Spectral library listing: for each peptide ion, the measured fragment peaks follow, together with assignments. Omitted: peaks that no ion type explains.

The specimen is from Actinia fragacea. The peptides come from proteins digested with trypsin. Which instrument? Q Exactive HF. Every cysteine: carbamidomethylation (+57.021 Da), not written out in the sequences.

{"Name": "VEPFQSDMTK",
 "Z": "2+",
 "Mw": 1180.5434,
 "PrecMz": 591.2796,
 "peaks": [[102.06,128,"imm(E)"],[120.08,150,"imm(F)"],[129.10,137,"y1-H2O"],[130.09,72,"y1-NH3"],[147.11,160,"y1"],[201.12,999,"a2"],[211.11,109,"b2-H2O"],[217.13,557,"int(PF-CO)"],[229.12,483,"b2"],[245.13,298,"int(PF)"],[248.16,109,"y2"],[373.19,208,"int(PFQ)"],[379.20,174,"y3"],[477.22,892,"y8++"],[494.22,94,"y4"],[575.24,214,"int(PFQSD)"],[581.26,346,"y5"],[691.31,101,"y6-H2O"],[692.29,224,"y6-NH3"],[709.32,550,"y6"],[856.38,630,"y7"],[935.43,75,"y8-H2O"],[953.43,910,"y8"]]}
Assignment confidence: 0.99